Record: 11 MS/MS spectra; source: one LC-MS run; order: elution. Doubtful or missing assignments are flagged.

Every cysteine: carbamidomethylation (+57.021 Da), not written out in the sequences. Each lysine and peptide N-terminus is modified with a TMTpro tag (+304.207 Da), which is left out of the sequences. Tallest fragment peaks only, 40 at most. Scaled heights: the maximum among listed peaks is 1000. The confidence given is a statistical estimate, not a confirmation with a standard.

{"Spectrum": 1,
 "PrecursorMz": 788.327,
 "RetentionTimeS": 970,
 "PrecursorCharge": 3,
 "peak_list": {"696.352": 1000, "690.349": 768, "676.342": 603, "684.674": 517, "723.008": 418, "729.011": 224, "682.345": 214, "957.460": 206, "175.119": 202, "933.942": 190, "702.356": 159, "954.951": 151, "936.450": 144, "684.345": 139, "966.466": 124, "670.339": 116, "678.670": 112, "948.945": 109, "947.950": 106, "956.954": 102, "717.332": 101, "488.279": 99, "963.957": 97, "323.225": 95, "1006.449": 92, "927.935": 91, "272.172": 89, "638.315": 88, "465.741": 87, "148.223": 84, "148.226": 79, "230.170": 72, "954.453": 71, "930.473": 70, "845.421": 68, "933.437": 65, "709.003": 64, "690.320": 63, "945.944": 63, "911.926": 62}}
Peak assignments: none
Best candidate: no reliable match

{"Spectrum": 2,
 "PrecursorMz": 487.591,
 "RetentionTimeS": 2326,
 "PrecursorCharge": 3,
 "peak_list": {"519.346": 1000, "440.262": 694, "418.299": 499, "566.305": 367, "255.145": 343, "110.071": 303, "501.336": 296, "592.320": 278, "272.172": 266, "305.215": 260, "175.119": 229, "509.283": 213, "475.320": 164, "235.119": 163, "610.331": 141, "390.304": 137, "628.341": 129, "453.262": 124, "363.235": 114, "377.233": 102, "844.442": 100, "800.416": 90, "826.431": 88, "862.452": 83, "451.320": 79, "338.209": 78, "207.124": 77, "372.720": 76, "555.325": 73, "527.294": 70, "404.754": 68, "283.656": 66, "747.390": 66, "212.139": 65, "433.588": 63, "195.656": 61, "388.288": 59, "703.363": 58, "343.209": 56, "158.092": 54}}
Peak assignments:
  175.119 y1+ +R
  272.172 y2+ +P
  343.209 y3+ +A
  440.262 y4+ +P
  527.294 y5+ +S
  418.299 b1+ +I
  519.346 b2+ +T
  377.233 b4++ +PH
  158.092 y1-NH3+
  255.145 y2-NH3+
  509.283 y5-H2O+
  610.331 y6-H3PO4+
  747.390 y7-H3PO4+
  844.442 y8-H3PO4+
  501.336 b2-H2O+
  390.304 a1+
  207.124 int. PH-CO
  235.119 int. PH
  110.071 immonium H
  305.215 cleaved tag
Best candidate: ITPHT[Phospho]SPAPR
ID confidence: 0.70
Lower-ranked matches: ITPHTS[Phospho]PAPR (prob. 0.25)

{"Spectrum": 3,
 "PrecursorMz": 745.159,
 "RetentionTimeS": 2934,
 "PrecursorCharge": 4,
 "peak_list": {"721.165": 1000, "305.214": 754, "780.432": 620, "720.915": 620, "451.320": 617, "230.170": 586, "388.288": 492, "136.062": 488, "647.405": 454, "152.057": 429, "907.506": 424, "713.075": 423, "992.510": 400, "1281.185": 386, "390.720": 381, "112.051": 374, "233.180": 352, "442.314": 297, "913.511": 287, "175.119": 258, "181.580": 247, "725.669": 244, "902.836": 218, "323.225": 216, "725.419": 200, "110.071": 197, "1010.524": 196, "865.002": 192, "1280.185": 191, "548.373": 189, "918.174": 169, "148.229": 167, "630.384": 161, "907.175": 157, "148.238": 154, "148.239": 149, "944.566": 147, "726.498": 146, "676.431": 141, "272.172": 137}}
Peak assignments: none
Best candidate: unidentified

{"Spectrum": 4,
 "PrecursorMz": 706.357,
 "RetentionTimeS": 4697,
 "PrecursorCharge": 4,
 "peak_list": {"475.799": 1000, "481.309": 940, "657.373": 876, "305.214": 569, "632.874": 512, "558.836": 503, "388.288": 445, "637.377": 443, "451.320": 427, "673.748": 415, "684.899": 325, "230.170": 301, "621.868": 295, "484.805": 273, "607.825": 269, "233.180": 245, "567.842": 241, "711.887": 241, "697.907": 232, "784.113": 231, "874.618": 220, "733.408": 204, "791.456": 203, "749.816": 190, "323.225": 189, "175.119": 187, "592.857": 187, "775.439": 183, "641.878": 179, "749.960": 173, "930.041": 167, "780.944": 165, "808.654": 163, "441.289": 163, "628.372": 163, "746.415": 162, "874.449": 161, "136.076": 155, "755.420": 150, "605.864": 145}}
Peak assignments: none
Best candidate: no reliable match

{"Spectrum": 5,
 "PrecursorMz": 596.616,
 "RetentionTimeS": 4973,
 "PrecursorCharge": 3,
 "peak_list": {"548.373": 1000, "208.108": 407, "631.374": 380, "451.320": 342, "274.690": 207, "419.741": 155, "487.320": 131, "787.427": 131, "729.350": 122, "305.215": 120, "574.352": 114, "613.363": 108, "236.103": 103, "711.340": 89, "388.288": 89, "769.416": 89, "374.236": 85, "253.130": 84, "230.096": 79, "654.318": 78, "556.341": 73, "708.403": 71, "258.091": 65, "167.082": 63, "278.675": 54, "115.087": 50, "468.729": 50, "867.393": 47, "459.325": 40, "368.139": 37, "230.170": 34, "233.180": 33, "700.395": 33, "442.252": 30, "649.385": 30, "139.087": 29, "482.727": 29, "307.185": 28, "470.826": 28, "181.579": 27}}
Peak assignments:
  451.320 y1+ +K
  548.373 y2+ +P
  274.690 y2++
  708.403 y3+ +C
  729.350 b4+
  487.320 b2-H3PO4+
  574.352 b3-H3PO4+
  654.318 b3-H2O+
  631.374 b4-H3PO4+
  711.340 b4-H2O+
  230.096 int. PC-CO
  258.091 int. PC
  305.215 cleaved tag
Best candidate: S[Phospho]LSGSS[Phospho]PCPK
ID confidence: 0.95
Molecular formula: C57[13C]14H122N14[15N]4O28P2S

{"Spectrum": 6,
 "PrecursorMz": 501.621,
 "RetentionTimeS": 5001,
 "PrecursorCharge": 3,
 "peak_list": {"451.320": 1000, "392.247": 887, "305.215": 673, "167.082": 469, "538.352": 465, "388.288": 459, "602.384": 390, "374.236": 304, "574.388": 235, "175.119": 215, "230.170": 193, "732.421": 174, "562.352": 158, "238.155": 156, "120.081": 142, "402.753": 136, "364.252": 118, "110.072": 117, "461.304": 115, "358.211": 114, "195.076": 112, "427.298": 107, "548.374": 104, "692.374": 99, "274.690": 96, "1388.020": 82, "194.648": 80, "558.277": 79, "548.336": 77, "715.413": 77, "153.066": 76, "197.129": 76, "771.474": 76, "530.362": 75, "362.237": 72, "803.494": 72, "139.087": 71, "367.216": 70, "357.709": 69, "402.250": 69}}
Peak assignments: none
Best candidate: no confident match

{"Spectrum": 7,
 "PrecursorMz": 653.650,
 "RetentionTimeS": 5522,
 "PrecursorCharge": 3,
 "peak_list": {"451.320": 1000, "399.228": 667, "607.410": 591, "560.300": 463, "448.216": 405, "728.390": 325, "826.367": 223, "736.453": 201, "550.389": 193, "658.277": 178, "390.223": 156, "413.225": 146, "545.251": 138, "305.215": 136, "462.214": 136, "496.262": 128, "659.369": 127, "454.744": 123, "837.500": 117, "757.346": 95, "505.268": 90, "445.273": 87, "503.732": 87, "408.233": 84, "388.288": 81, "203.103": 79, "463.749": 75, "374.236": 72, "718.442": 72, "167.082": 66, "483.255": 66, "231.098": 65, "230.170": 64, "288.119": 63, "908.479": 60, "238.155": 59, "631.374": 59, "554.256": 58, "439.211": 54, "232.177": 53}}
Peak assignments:
  451.320 y1+ +K
  550.389 y2+ +V
  607.410 y3+ +G
  736.453 y4+ +E
  837.500 y5+ +T
  658.277 b3+ +S[Phospho]AD
  757.346 b4+ +V
  718.442 y4-H2O+
  445.273 b2-H3PO4+
  560.300 b3-H3PO4+
  659.369 b4-H3PO4+
  826.367 b5-H3PO4+
  203.103 int. TT
  231.098 int. TE
  288.119 int. TEG
  305.215 cleaved tag
Best candidate: S[Phospho]ADVS[Phospho]PTTEGVK
ID confidence: 0.99
Molecular formula: C65[13C]14H135N15[15N]4O33P2

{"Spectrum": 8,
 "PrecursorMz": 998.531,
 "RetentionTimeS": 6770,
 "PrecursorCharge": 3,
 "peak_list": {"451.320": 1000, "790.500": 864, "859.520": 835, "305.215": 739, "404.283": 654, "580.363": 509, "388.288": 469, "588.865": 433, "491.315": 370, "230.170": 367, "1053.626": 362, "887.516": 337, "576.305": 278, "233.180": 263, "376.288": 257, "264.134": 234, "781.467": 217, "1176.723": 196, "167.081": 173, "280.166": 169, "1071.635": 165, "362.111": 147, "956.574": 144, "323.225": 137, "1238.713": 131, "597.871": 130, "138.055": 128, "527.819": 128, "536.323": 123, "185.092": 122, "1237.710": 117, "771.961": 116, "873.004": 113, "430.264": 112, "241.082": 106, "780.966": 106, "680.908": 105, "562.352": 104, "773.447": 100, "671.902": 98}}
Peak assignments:
  451.320 y1+ +K
  580.363 y2+ +E
  790.500 y4+ +PL
  576.305 y7++ +PPS[Phospho]
  404.283 b1+ +V
  491.315 b2+ +S
  562.352 y2-H2O+
  859.520 y5-H3PO4+
  430.264 y5-H3PO4++
  956.574 y6-H3PO4+
  1053.626 y7-H3PO4+
  1237.710 y9-H3PO4+
  1176.723 b6-H3PO4+
  588.865 b6-H3PO4++
  680.908 b8-H3PO4++
  780.966 b10-H3PO4++
  873.004 b12-H3PO4++
  376.288 a1+
  167.081 int. SP-H2O
  185.092 int. SP
  362.111 int. PPS[Phospho]
  305.215 cleaved tag
  1238.713 y9-H3PO4+ isotope
Best candidate: VSPSKS[Phospho]PSLSPSPPS[Phospho]PLEK
ID confidence: 0.80
Lower-ranked matches: VSPS[Phospho]KSPSLSPSPPS[Phospho]PLEK (prob. 0.10); VSPSKSPS[Phospho]LSPSPPS[Phospho]PLEK (prob. 0.05)

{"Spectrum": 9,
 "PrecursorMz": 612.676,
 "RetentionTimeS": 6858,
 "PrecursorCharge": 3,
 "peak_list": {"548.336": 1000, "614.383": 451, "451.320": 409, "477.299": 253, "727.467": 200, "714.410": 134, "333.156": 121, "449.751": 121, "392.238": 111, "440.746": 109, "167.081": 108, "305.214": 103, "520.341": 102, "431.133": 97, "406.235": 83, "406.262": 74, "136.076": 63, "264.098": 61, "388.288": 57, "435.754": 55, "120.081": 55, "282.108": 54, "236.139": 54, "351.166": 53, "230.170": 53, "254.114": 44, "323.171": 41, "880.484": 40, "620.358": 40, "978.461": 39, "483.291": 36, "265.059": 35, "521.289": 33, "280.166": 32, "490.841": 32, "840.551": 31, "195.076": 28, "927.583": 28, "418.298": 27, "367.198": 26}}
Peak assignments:
  451.320 y1+ +K
  614.383 y2+ +Y
  727.467 y3+ +L
  840.551 y4+ +L
  927.583 y5+ +S
  406.262 b1+ +T
  477.299 b2+ +A
  548.336 b3+ +A
  714.410 b5-H3PO4+
  978.461 b7-H2O+
  520.341 a3+
  265.059 int. PS[Phospho]
  136.076 immonium Y
  305.214 cleaved tag
Best candidate: TAAPS[Phospho]PSLLYK
ID confidence: 0.99
Molecular formula: C69[13C]14H137N14[15N]4O25P

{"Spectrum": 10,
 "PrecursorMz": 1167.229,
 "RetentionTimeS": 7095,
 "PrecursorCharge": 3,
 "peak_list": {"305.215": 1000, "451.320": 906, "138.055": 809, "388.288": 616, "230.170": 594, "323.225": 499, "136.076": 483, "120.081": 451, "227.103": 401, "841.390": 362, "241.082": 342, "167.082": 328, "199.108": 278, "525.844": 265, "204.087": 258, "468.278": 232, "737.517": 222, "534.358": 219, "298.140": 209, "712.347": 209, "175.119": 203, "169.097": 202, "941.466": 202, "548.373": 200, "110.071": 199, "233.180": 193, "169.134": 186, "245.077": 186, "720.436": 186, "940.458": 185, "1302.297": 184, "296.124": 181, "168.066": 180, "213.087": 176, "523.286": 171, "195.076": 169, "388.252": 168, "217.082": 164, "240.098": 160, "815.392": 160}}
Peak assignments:
  451.320 y1+ +K
  737.517 b1+ +K
  525.844 b4++ +IAE
  534.358 y2-CH4SO+
  720.436 y3-CH4SO+
  305.215 cleaved tag
Best candidate: KIAELEEEQSQGS[Phospho]TTNS[Phospho]DWM[Oxidation]K
ID confidence: 0.10
Lower-ranked matches: KIAELEEEQS[Phospho]QGSTTNS[Phospho]DWM[Oxidation]K (prob. 0.10); KIAELEEEQSQGST[Phospho]TNS[Phospho]DWM[Oxidation]K (prob. 0.05); KIAELEEEQSQGSTT[Phospho]NS[Phospho]DWM[Oxidation]K (prob. 0.05)

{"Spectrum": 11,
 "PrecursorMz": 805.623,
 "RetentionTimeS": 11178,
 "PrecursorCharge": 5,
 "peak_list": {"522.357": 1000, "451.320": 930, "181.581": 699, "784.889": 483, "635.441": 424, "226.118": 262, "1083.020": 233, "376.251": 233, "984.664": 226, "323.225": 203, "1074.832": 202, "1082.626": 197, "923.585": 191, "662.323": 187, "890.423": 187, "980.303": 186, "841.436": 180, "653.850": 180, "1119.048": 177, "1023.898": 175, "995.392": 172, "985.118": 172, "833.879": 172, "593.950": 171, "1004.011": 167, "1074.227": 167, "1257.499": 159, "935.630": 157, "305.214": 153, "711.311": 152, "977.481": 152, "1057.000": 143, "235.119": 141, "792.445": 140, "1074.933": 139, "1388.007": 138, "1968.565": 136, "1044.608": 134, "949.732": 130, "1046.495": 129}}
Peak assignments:
  451.320 y1+ +K
  522.357 y2+ +A
  635.441 y3+ +L
  833.879 b12++
  890.423 b13++ +L
  711.311 b10-H2O++
  784.889 b12-H3PO4++
  841.436 b13-H3PO4++
  1046.495 b16-NH3++
  305.214 cleaved tag
Best candidate: RLSNVS[Phospho]SSGS[Phospho]INLLESPQLATLAEDVTAALAK
ID confidence: 0.05
Lower-ranked matches: RLSNVSS[Phospho]SGS[Phospho]INLLESPQLATLAEDVTAALAK (prob. 0.05); RLSNVSSS[Phospho]GS[Phospho]INLLESPQLATLAEDVTAALAK (prob. 0.05); RLSNVS[Phospho]SS[Phospho]GSINLLESPQLATLAEDVTAALAK (prob. 0.05)

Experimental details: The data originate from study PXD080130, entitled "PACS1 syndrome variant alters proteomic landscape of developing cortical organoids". The sample comes from Homo sapiens. Sample details: material: cortical organoids. The proteins underwent trypsin digestion. Instrument = Orbitrap Fusion Lumos; fragmentation = HCD.